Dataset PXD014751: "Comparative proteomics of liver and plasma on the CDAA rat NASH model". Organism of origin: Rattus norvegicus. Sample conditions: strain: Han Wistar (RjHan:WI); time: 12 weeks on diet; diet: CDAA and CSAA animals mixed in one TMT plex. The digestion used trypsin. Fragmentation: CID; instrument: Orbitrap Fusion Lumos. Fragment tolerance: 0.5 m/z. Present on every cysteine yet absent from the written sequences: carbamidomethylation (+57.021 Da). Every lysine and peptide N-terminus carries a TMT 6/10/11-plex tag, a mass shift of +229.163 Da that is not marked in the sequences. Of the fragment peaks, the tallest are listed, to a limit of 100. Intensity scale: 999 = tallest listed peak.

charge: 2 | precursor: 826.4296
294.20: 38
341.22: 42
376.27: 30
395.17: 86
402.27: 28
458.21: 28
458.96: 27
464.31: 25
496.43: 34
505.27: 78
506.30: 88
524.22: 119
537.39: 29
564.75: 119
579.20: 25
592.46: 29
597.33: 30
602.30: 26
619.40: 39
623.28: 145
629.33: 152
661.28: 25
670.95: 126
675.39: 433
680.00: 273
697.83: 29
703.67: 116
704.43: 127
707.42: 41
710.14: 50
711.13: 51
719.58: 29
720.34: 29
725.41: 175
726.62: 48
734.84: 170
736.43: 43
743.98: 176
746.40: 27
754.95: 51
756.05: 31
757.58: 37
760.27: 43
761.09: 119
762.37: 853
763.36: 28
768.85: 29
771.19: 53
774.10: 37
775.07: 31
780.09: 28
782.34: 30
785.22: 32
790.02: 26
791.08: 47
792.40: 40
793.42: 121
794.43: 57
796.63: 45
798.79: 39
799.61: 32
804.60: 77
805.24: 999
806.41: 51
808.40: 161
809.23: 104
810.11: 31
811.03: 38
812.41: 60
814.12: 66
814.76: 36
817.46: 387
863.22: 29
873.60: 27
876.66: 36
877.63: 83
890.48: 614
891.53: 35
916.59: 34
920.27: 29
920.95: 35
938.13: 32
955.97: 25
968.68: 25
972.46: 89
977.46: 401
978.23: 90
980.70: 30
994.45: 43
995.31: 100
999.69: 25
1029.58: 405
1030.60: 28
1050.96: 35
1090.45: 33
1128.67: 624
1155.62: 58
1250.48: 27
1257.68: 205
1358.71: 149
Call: ATCISPGLVETQF 0.99
Mods: only the fixed ones; Calculated monoisotopic mass: 1650.8490 Da; Error: -2.6 ppm; Explained intensity: 48%; Bond coverage: 9 of 12; Residues the ladder does not order: A1-T2, C3-I4, Q12-F13
Ions assigned:
294.20 → y2
395.17 → y3
524.22 → y4
623.28 → y5
736.43 → y6
793.42 → y7
890.48 → y8
977.46 → y9
402.27 → b2
675.39 → b4
762.37 → b5
916.59 → b7
1029.58 → b8
1128.67 → b9
1257.68 → b10
1358.71 → b11
506.30 → y4-H2O
817.46 → precursor-H2O++
763.36 → b5 isotope
794.43 → y7 isotope
891.53 → y8 isotope
1030.60 → b8 isotope